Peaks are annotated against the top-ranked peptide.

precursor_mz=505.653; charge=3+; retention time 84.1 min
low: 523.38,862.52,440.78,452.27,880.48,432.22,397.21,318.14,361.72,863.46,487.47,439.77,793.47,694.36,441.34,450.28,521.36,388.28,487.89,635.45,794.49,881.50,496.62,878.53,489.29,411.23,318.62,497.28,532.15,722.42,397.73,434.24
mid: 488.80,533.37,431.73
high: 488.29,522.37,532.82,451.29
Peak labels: 318.14: y3^2+; 361.72: y4^2+; 397.21: b4^2+; 431.73: b5-18^2+; 440.78: b5^2+; 451.29: y1; 452.27: b1; 488.29: b6-18^2+; 522.37: y2; 523.38: y2 13C; 532.82: b7^2+ or y7^2+; 694.36: b3; 722.42: y4; 793.47: b4; 794.49: b4 13C; 862.52: b5-18; 863.46: b5-18 13C; 880.48: b5; 881.50: b5 13C
Peptide call: (tmtpro)-FIEVSLAK(tmtpro) [very high]
Mods: a TMTpro tag on the N-terminus and a TMTpro tag on K8; Share of listed intensity explained: 81%; Bonds covered: 6 of 7; Measured neutral mass: 1513.937 Da

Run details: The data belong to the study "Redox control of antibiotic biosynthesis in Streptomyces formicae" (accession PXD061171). Sample from Streptomyces formicae. Conditions of this sample: material: whole-cell biomass; medium: SFM agar; time: 5 days growth. Cleavage enzyme: trypsin. Mass spectrometer Orbitrap Eclipse, fragmentation CID. Expect fragment mass errors of up to 0.5 m/z.